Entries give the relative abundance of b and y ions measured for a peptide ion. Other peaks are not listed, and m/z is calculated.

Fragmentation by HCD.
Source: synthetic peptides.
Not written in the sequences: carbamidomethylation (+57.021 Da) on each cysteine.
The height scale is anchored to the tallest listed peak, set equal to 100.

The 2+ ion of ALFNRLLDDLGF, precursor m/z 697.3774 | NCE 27
166.086 37 y(1)
185.128 11 b(2)
223.108 53 y(2)
332.197 1 b(3)
336.192 7 y(3)
358.216 1 b(6)^2+
414.758 3 b(7)^2+
446.240 1 b(4)
451.219 2 y(4)
472.272 1 b(8)^2+
529.785 22 b(9)^2+
566.246 2 y(5)
586.327 2 b(10)^2+
602.341 8 b(5)
605.317 1 y(10)^2+
614.838 4 b(11)^2+
679.330 2 y(6)
715.425 11 b(6)
792.414 1 y(7)
828.509 31 b(7)
943.536 20 b(8)
948.515 2 y(8)
1058.563 100 b(9)
1062.558 8 y(9)
1171.647 46 b(10)
1209.626 17 y(10)
1228.668 29 b(11)

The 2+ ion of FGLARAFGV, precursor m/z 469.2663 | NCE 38
118.086 22 y(1)
175.108 23 y(2)
205.097 41 b(2)
273.163 4 b(5)^2+
308.682 1 b(6)^2+
318.181 5 b(3)
322.176 5 y(3)
389.218 2 b(4)
393.213 2 y(4)
545.319 14 b(5)
549.314 13 y(5)
616.357 13 b(6)
620.352 58 y(6)
733.436 34 y(7)
763.425 3 b(7)
790.457 100 y(8)
820.446 5 b(8)

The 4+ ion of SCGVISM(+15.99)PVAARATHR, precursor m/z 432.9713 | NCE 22
175.119 2 y(1)
248.070 5 b(2)
305.091 1 b(3)
326.858 12 y(9)^3+
356.204 1 y(6)^2+
375.870 3 y(10)^3+
391.723 8 y(7)^2+
404.160 7 b(4)
404.880 2 y(11)^3+
441.257 4 y(8)^2+
442.575 3 y(12)^3+
489.783 100 y(9)^2+
517.244 7 b(5)
563.301 4 y(10)^2+
604.276 2 b(6)
606.817 7 y(11)^2+
663.359 3 y(12)^2+
751.311 2 b(7)

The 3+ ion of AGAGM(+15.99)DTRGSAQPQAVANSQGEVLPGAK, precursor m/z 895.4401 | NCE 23
129.066 1 b(2)
147.113 3 y(1)
200.103 1 b(3)
218.150 1 y(2)
257.124 1 b(4)
275.171 4 y(3)
372.224 100 y(4)
404.160 1 b(5)
449.753 1 y(9)^2+
460.698 1 b(10)^2+
485.308 19 y(5)
493.269 1 y(10)^2+
496.217 2 b(11)^2+
519.187 2 b(6)
550.291 2 y(11)^2+
560.246 24 b(12)^2+
584.377 6 y(6)
585.809 3 y(12)^2+
608.772 7 b(13)^2+
620.234 1 b(7)
635.344 3 y(13)^2+
670.862 2 y(14)^2+
672.802 27 b(14)^2+
708.320 66 b(15)^2+
713.419 3 y(7)
757.854 43 b(16)^2+
770.441 20 y(8)
776.336 2 b(8)
783.418 56 y(16)^2+
793.373 22 b(17)^2+
833.357 1 b(9)
847.447 1 y(17)^2+
850.394 8 b(18)^2+
893.910 8 b(19)^2+
898.499 10 y(9)
920.389 4 b(10)
957.940 3 b(20)^2+
985.531 14 y(10)
991.426 8 b(11)
1050.972 4 b(22)^2+
1083.567 3 y(22)^2+
1099.574 25 y(11)
1119.485 54 b(12)
1141.080 1 y(23)^2+
1157.048 13 b(24)^2+
1170.611 32 y(12)
1269.680 11 y(13)
1340.717 6 y(14)
1344.596 3 b(14)
1415.633 3 b(15)
1468.775 1 y(15)
1514.702 3 b(16)
1565.828 4 y(16)
1585.739 1 b(17)

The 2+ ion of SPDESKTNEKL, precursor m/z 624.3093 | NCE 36
132.102 6 y(1)
185.092 100 b(2)
260.197 58 y(2)
300.119 89 b(3)
389.239 10 y(3)
429.162 55 b(4)
474.753 4 y(8)^2+
503.282 18 y(4)
516.194 23 b(5)
532.267 21 y(9)^2+
558.762 20 b(10)^2+
580.793 70 y(10)^2+
604.330 38 y(5)
644.289 19 b(6)
732.425 23 y(6)
745.336 15 b(7)
819.457 58 y(7)
859.379 16 b(8)
948.500 48 y(8)
988.422 31 b(9)
1063.527 84 y(9)

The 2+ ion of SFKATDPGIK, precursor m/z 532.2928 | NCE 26
147.113 4 y(1)
235.108 3 b(2)
260.197 1 y(2)
317.218 1 y(3)
363.203 3 b(3)
402.698 1 b(8)^2+
414.271 100 y(4)
415.243 13 y(8)^2+
434.240 7 b(4)
488.777 3 y(9)^2+
529.298 1 y(5)
535.287 1 b(5)
630.346 6 y(6)
650.314 62 b(6)
701.383 18 y(7)
804.389 2 b(8)
829.478 9 y(8)
917.473 3 b(9)

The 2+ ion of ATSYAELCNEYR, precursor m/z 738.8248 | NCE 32
173.092 24 b(2)
175.119 15 y(1)
260.124 5 b(3)
338.182 30 y(2)
423.187 6 b(4)
467.225 15 y(3)
581.268 20 y(4)
623.267 4 b(6)
741.298 65 y(5)
854.383 72 y(6)
983.425 84 y(7)
1054.462 100 y(8)
1217.526 24 y(9)
1304.558 34 y(10)